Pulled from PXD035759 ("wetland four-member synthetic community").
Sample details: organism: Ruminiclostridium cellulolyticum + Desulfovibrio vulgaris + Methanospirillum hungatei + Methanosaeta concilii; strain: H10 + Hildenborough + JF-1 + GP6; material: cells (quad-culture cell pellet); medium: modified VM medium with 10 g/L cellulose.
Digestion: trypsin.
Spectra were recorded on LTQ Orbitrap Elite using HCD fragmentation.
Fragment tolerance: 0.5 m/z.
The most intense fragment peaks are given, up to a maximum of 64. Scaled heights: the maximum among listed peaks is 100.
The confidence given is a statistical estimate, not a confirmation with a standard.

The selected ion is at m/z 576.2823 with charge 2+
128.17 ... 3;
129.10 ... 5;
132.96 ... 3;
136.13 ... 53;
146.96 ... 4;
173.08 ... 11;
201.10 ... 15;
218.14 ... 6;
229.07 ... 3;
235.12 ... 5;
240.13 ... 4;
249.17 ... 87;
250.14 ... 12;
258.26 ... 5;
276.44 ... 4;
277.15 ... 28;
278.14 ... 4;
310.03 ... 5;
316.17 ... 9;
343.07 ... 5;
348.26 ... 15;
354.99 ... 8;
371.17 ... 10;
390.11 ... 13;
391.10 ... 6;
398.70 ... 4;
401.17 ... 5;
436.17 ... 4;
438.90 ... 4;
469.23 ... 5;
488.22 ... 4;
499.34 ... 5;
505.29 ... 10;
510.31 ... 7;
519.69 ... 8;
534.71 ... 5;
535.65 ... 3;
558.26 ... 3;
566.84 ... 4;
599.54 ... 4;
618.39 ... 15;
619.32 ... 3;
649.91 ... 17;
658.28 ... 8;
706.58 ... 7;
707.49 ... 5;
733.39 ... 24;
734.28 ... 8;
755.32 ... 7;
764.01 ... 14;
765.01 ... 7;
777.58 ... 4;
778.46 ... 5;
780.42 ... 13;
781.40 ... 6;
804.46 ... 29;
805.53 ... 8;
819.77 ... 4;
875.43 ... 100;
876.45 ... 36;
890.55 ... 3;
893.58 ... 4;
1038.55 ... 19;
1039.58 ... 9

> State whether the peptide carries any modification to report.
None to report.

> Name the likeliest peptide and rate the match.
1. LYAADLDGDAK [0.99]

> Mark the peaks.
y_2 +AK = 218.14, y_4 +GD = 390.11, y_5 +D = 505.29, y_6 +L = 618.39, y_7 +D = 733.39, y_8 +A = 804.46, y_9 +A = 875.43, y_10 +Y = 1038.55, b_2 +LY = 277.15, b_3 +A = 348.26, y_1-H2O = 129.10, y_2-NH3 = 201.10, y_3-NH3 = 316.17, y_5-NH3 = 488.22, a_2 = 249.17, Imm-Y = 136.13, y_6 M+1 = 619.32, y_7 M+1 = 734.28, y_8 M+1 = 805.53, y_9 M+1 = 876.45, y_10 M+1 = 1039.58

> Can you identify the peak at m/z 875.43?
At m/z 875.43: y_9, corresponding to the last 9 residues (AADLDGDAK), charge 1+.

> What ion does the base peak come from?
The signal at m/z 875.43 is annotated y_9: the last 9 residues (AADLDGDAK), charge 1+.